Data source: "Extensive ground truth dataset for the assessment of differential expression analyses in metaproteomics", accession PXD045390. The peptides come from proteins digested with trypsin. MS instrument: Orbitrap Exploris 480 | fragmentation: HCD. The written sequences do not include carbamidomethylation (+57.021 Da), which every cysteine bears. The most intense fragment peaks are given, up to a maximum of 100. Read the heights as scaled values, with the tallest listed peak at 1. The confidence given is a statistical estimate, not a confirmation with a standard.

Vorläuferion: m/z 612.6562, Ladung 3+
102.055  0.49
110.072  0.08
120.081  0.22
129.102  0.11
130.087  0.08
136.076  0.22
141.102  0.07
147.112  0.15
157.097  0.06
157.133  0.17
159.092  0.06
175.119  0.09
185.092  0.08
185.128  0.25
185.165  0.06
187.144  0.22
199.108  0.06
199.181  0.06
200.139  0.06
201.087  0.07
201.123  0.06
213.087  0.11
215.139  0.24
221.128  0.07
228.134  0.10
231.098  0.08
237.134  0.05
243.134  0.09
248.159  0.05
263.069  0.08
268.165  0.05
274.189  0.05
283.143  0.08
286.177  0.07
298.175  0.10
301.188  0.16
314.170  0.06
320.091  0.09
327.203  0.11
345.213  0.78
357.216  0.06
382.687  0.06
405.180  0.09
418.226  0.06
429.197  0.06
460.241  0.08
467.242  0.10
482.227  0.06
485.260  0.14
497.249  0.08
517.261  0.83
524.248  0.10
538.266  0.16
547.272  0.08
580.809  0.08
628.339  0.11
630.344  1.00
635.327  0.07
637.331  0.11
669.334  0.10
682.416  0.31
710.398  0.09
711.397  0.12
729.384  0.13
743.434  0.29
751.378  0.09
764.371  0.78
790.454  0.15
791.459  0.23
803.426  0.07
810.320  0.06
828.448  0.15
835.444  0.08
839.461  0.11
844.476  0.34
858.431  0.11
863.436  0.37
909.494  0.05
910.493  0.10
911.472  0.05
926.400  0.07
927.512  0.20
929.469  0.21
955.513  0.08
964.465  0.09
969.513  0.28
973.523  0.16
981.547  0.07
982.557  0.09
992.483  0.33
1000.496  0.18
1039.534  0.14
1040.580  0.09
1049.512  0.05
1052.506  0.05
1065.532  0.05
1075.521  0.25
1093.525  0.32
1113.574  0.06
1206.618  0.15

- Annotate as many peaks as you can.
  147.112 is y1, 248.159 is y2, 345.213 is y3, 460.241 is y4, 517.261 is y5, 630.344 is y6, 743.434 is y7, 844.476 is y8, 973.523 is y9, 467.242 is b3, 635.327 is b5, 764.371 is b6, 382.687 is b6^2+, 863.436 is b7, 992.483 is b8, 1093.525 is b9, 547.272 is b9^2+, 1206.618 is b10, 129.102 is y1-18, 130.087 is y1-17, 327.203 is y3-18, 955.513 is y9-18, 828.448 is y15-17^2+, 1075.521 is b9-18, 538.266 is b9-18^2+, 283.143 is a2, 835.444 is a7, 1065.532 is a9, 185.092 is internal DP-28, 187.144 is internal TL-28, 199.108 is internal PT, 201.087 is internal AE, 213.087 is internal DP, 215.139 is internal TL, 231.098 is internal ET, 429.197 is internal AEVE, 102.055 is immonium E, 120.081 is immonium F, 136.076 is immonium Y

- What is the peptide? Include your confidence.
    YFRPAEVETLLGDPTK - confident
Looks chimeric with: VHATDINTEALATLAAETGVSTHK (4+, m/z 613.32): 237.134 is b2, 524.248 is b5, 628.339 is y6, 637.331 is b6, 729.384 is y7, 858.431 is y8, 929.469 is y9, 1052.506 is b10